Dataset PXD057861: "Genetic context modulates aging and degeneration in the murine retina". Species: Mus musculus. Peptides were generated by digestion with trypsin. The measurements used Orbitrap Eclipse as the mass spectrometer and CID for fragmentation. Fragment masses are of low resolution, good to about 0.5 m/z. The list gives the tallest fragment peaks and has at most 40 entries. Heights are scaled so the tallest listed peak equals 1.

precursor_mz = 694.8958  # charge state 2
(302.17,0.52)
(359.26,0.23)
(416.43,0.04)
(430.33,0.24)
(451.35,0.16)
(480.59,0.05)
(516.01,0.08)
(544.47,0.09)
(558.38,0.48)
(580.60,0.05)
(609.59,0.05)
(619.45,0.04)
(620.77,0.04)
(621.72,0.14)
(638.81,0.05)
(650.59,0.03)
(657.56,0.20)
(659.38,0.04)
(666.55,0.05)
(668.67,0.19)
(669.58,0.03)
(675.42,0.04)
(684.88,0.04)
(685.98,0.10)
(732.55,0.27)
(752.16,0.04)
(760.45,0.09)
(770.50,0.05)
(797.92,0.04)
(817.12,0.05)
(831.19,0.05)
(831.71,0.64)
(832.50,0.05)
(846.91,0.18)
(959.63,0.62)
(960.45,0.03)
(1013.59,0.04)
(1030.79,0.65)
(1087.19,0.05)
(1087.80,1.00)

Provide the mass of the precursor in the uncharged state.
It comes to 1387.777 Da, via (m/z − 1.00728) × 2.

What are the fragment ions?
{"y2+ +PW": 302.17, "y3+ +G": 359.26, "y4+ +A": 430.33, "y5+ +Q": 558.38, "y6+ +V": 657.56, "y7+ +L": 770.50, "b4+": 619.45, "b5+ +L": 732.55, "b6+ +V": 831.71, "b7+ +Q": 959.63, "b8+ +A": 1030.79, "b9+ +G": 1087.80, "prec-H2O++": 685.98, "b7+ M+1": 960.45}

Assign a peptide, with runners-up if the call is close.
[TMTpro]-AGSVLVQAGPW (prob. 99%)

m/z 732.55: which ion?
The peak at m/z 732.55 is assigned to b5+, which represents the first 5 residues (AGSVL), charge 1+.

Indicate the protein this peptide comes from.
Beta-crystallin B2 (Crybb2, P62696), residues 49 to 59.

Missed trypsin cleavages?
None present.

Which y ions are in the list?
y2, y3, y4, y5, y6 and y7.